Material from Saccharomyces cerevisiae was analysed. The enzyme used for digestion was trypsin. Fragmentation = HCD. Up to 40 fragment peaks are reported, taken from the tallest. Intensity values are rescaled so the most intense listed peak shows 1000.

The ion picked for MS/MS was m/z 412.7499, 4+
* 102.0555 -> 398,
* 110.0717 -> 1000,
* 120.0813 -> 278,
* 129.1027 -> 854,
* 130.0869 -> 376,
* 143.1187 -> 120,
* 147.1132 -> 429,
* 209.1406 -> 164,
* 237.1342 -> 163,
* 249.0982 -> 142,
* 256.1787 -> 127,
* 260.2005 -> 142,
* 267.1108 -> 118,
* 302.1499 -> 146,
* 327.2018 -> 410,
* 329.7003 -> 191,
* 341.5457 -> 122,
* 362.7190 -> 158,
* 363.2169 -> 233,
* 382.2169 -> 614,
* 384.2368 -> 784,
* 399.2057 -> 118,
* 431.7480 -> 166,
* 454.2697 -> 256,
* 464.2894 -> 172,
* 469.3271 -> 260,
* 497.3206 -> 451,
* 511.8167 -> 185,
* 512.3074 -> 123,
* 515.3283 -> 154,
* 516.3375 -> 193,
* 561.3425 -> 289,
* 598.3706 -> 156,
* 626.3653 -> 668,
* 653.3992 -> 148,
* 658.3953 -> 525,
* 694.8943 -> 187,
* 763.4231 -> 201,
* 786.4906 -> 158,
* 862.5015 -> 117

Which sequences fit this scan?
RVAGIEHVKPPGFIK
Match confidence: secure
Other contenders: -

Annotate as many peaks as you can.
102.0555 [E immonium]; 110.0717 [H immonium]; 120.0813 [F immonium]; 129.1027 [y1-H2O]; 130.0869 [y1-NH3]; 147.1132 [y1]; 209.1406 [int(HV-CO)]; 237.1342 [int(HV)]; 249.0982 [int(EH-H2O)]; 256.1787 [b2]; 260.2005 [y2]; 267.1108 [int(EH)]; 302.1499 [int(PGF)]; 329.7003 [y6++]; 341.5457 [y9+++]; 363.2169 [b10+++]; 382.2169 [b7++]; 384.2368 [b4]; 399.2057 [int(PPGF)]; 431.7480 [b8++]; 464.2894 [y4]; 469.3271 [a5]; 497.3206 [b5]; 511.8167 [y9++]; 561.3425 [y5]; 598.3706 [a6]; 626.3653 [b6]; 658.3953 [y6]; 694.8943 [b13++]; 763.4231 [b7]; 786.4906 [y7]; 862.5015 [b8]

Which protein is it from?
Succinate/fumarate mitochondrial transporter (SFC1, P33303), residues 43 to 57.